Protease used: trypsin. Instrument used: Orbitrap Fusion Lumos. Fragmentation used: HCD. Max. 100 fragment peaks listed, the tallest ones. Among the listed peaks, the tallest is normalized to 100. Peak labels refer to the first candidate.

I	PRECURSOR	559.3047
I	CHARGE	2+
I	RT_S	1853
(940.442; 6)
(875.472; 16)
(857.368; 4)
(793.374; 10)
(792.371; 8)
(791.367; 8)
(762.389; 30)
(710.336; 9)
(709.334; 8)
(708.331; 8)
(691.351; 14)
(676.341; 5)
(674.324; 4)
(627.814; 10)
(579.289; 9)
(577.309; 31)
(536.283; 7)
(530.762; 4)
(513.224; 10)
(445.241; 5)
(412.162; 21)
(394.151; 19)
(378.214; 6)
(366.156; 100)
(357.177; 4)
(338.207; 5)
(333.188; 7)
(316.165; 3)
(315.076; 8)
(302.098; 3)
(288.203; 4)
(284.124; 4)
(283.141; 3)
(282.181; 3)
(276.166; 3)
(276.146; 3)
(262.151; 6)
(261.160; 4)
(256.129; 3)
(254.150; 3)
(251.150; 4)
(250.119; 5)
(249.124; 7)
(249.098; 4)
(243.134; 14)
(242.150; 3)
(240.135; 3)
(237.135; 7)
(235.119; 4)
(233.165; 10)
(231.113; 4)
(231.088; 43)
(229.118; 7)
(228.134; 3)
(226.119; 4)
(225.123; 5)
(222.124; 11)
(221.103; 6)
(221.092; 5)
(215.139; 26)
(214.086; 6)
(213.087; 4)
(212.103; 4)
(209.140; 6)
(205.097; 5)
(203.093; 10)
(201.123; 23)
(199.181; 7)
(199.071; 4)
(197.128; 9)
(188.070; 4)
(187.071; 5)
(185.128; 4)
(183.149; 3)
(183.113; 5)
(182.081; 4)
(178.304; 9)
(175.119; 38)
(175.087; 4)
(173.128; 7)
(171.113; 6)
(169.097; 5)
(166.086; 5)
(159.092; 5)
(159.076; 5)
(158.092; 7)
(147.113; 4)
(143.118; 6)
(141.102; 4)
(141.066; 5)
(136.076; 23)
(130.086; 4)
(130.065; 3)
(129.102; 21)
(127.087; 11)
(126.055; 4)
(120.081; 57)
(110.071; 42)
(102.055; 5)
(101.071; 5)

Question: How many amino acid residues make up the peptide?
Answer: 10 residues long.

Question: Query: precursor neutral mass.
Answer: 1116.595 Da, calculated as (m/z − 1.00728) × 2.

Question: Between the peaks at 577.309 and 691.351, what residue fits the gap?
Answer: Difference 114.042, in line with asparagine (N) (residue mass 114.043).

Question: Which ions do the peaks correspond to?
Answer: 175.119 -> y1; 262.151 -> y2; 577.309 -> y5; 691.351 -> y6; 762.389 -> y7; 875.472 -> y8; 243.134 -> b2; 158.092 -> y1-NH3; 674.324 -> y6-NH3; 225.123 -> b2-H2O; 338.207 -> b3-H2O; 102.055 -> a1; 215.139 -> a2; 283.141 -> internal ANP; 316.165 -> internal PAF; 120.081 -> F immonium

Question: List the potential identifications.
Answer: ELIANPAFSR (98%)